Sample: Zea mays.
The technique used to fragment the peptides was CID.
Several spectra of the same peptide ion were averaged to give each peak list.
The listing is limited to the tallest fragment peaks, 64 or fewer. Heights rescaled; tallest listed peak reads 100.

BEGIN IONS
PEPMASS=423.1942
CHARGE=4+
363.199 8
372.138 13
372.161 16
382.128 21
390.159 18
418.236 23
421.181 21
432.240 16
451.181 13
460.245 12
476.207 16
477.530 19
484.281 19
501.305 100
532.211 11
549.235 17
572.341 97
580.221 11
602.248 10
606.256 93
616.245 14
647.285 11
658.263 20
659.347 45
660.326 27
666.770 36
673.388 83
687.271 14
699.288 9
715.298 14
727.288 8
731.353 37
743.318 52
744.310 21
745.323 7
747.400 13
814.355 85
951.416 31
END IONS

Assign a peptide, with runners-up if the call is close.
LFPEDHHAHGQMDR - 99%

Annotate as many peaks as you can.
372.161 = y6²⁺, 382.128 = EDH internal, 421.181 = y3, 476.207 = y8²⁺, 532.211 = y4-NH3, 549.235 = y4, 602.248 = y10²⁺, 606.256 = y5, 616.245 = PEDHH internal, 658.263 = y11-NH3²⁺, 666.770 = y11²⁺, 687.271 = PEDHHA internal, 715.298 = y12²⁺, 743.318 = y6, 744.310 = y6 13C, 745.323 = y6 13C2, 814.355 = y7, 951.416 = y8